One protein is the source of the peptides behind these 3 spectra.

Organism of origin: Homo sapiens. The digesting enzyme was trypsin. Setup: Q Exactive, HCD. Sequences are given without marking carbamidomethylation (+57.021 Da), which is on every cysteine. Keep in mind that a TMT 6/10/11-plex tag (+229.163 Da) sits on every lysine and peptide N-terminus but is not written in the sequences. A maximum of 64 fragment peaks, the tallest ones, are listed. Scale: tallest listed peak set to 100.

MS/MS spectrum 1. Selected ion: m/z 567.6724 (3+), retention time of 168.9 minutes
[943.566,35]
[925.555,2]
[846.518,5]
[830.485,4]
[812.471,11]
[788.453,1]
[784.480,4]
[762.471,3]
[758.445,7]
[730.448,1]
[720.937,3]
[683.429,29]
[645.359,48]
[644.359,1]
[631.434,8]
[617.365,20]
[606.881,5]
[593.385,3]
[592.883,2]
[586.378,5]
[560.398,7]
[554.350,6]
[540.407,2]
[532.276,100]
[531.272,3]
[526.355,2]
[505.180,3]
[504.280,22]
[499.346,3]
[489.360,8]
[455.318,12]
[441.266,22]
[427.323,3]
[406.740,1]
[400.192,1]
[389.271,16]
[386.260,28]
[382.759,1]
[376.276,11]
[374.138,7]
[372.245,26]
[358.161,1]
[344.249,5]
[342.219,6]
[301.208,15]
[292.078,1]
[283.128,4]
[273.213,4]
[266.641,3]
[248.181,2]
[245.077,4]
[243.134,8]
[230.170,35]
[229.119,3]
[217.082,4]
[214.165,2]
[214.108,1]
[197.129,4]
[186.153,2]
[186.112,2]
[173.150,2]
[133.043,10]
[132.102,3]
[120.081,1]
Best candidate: AACLLPKLDEL 0.99
Fragment annotation: {"132.102": "y1", "133.043": "imm C(cam)", "217.082": "internal-DE-CO", "229.119": "internal-LD", "230.170": "cleaved tag", "243.134": "y2-H2O", "245.077": "internal-DE", "273.213": "a1", "301.208": "b1", "344.249": "a2", "358.161": "y3-H2O", "372.245": "b2", "427.323": "internal-PK-CO", "455.318": "internal-PK", "504.280": "a3", "532.276": "b3", "586.378": "internal-KLD", "606.881": "b7++", "617.365": "a4", "645.359": "b4", "683.429": "internal-PKLD", "720.937": "b9++", "730.448": "a5", "758.445": "b5", "812.471": "internal-PKLDE", "846.518": "y5", "925.555": "y6-H2O", "943.566": "y6"}

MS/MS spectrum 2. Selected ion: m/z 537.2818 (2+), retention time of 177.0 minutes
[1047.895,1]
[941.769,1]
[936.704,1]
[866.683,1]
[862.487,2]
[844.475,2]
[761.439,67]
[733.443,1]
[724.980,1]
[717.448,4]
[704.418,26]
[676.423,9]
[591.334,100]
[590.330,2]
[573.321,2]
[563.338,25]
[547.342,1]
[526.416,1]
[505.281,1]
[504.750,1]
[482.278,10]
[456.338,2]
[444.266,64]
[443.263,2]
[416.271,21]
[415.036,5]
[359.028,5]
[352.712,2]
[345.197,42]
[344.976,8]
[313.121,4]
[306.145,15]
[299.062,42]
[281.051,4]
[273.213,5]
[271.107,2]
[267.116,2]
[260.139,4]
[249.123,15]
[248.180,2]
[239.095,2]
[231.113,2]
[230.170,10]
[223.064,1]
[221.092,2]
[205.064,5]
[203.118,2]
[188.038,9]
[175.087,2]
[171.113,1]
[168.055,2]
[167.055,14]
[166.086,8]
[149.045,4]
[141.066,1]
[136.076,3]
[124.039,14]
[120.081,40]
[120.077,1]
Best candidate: DVFLGM(ox)F 0.99
Fragment annotation: {"120.081": "imm F", "166.086": "y1", "171.113": "internal-LG", "205.064": "internal-GM(ox)", "230.170": "cleaved tag", "249.123": "y2-CH4SO", "306.145": "y3-CH4SO", "313.121": "y2", "345.197": "b1", "416.271": "a2", "444.266": "b2", "505.281": "parent-CH4SO++", "563.338": "a3", "573.321": "b3-H2O", "591.334": "b3", "676.423": "a4", "704.418": "b4", "733.443": "a5", "761.439": "b5", "844.475": "b6-CH4SO"}

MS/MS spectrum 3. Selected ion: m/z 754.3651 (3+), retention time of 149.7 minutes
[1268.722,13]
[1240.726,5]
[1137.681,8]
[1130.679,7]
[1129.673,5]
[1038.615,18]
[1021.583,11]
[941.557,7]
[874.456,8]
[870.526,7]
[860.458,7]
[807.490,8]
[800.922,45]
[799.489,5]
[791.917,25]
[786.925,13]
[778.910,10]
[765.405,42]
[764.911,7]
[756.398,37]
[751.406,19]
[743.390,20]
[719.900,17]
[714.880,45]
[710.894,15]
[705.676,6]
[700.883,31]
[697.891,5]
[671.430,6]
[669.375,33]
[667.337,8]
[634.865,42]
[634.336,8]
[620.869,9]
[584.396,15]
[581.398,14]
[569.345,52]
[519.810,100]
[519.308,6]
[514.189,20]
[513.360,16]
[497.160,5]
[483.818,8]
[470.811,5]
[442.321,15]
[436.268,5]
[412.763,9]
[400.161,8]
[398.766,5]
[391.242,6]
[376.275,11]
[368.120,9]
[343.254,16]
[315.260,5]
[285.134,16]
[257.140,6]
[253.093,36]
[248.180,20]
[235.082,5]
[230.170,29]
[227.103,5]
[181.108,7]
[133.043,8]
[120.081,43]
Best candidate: LVRPEVDVMCTAFHDNE 0.99
Fragment annotation: {"120.081": "imm F", "133.043": "imm C(cam)", "227.103": "internal-PE", "230.170": "cleaved tag", "253.093": "internal-HD", "257.140": "internal-FH-CO", "285.134": "internal-FH", "315.260": "a1", "343.254": "b1", "400.161": "internal-FHD", "412.763": "b5++", "442.321": "b2", "497.160": "y4-NH3", "514.189": "y4", "519.810": "b7++", "569.345": "b8++", "581.398": "b3-NH3", "634.865": "b9++", "714.880": "b10++", "756.398": "b11-H2O++", "765.405": "b11++", "791.917": "b12-H2O++", "800.922": "b12++", "807.490": "b5-NH3", "874.456": "b13++", "1021.583": "b7-NH3", "1038.615": "b7", "1137.681": "b8", "1240.726": "a9", "1268.722": "b9"}

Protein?
Albumin (ALB, P02768).

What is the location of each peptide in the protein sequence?
LVRPEVDVMCTAFHDNE (139-155), AACLLPKLDEL (199-209), DVFLGMF (348-354).

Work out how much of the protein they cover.
They account for 35 of the protein's 609 residues (6%).